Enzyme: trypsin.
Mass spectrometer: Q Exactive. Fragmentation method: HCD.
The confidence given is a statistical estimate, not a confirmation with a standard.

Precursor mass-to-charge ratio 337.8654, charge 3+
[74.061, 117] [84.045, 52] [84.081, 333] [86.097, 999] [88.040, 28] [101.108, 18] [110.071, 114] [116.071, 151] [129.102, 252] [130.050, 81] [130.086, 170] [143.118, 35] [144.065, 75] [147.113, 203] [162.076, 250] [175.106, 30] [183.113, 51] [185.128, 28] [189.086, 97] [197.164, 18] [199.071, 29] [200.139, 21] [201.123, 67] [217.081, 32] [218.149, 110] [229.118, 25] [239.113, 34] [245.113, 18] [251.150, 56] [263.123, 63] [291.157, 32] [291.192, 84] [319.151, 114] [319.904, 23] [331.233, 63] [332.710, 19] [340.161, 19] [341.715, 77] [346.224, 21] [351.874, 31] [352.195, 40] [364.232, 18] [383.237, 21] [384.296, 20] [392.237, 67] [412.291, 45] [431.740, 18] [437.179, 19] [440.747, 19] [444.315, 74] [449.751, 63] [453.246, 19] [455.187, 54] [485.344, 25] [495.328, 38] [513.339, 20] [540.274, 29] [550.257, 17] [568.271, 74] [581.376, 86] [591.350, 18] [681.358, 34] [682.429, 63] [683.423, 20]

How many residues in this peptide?
Number of residues: 9.

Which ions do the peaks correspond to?
y1 +K = 147.113 | y1^2 = 74.061 | y2 +A = 218.149 | y3 +L = 331.233 | y4 +L = 444.315 | y5 +H = 581.376 | y5^2 = 291.192 | y6 +T = 682.429 | y6^2 = 341.715 | y7^2 +T = 392.237 | y8^2 +D = 449.751 | b2 +LD = 229.118 | b5 +TTH = 568.271 | b6 +L = 681.358 | y1-18 = 129.102 | y1-17 = 130.086 | y2-18 = 200.139 | y6-18^2 = 332.710 | y7-18^2 = 383.237 | y8-18^2 = 440.747 | b5-18 = 550.257 | a2 = 201.123 | a5 = 540.274 | internal LA = 185.128 | internal DT-28 = 189.086 | internal DT-18 = 199.071 | internal DT = 217.081 | internal TH = 239.113 | internal HL = 251.150 | internal TTH = 340.161 | internal THL = 352.195 | internal HLL = 364.232 | internal TTHL = 453.246 | internal DTTH = 455.187 | imm(K-17) = 84.081 | imm(L/I) = 86.097 | imm(D) = 88.040 | imm(K) = 101.108 | imm(H) = 110.071

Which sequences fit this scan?
LDTTHLLAK [99%]

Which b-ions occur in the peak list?
b2, b5 and b6.

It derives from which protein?
Epimerase family protein SDR39U1 (Sdr39u1, Q5M8N4), residues 83 to 91.

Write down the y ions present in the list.
y1, y2, y3, y4, y5, y6, y7 and y8.

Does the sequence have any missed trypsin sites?
Missed sites: 0.